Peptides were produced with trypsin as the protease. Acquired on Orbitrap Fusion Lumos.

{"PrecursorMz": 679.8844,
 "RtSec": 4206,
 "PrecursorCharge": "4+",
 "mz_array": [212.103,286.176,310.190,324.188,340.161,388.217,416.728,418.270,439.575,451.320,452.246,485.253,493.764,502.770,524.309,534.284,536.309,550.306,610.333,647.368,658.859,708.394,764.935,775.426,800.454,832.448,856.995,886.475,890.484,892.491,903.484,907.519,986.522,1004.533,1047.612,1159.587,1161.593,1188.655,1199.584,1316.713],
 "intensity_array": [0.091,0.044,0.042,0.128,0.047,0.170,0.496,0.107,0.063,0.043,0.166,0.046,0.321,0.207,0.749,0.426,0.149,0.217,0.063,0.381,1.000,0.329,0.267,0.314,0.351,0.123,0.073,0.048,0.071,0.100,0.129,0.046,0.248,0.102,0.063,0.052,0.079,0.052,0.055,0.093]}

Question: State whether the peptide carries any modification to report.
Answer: Yes. The peptide carries the following: a TMTpro tag on the N-terminus and a TMTpro tag on K20.

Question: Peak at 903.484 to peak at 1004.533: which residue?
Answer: The step is 101.049; threonine (T) has residue mass 101.048 and matches it.

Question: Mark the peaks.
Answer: y1 (451.320), y4^2 (418.270), y6 (1047.612), y6^2 (524.309), y7^3 (388.217), y8^2 (610.333), y9 (1316.713), y9^2 (658.859), y9^3 (439.575), y10^2 (708.394), y11^2 (764.935), y12^2 (800.454), y13^2 (856.995), y14^2 (907.519), b2 (534.284), b3 (647.368), b4 (775.426), b5 (832.448), b6 (903.484), b7 (1004.533), b9 (1188.655), b7-18 (986.522), int. ATL (286.176)

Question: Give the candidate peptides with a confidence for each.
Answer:
* [TMTpro]-NDLQGATLAIVPGDPDRVEK[TMTpro] (confidence 0.99)

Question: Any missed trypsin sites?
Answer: 1: after R17.

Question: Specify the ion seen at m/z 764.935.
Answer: The m/z 764.935 peak is y11^2, meaning the last 11 residues (IVPGDPDRVEK), charge 2+.

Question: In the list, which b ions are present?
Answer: b2, b3, b4, b5, b6, b7 and b9.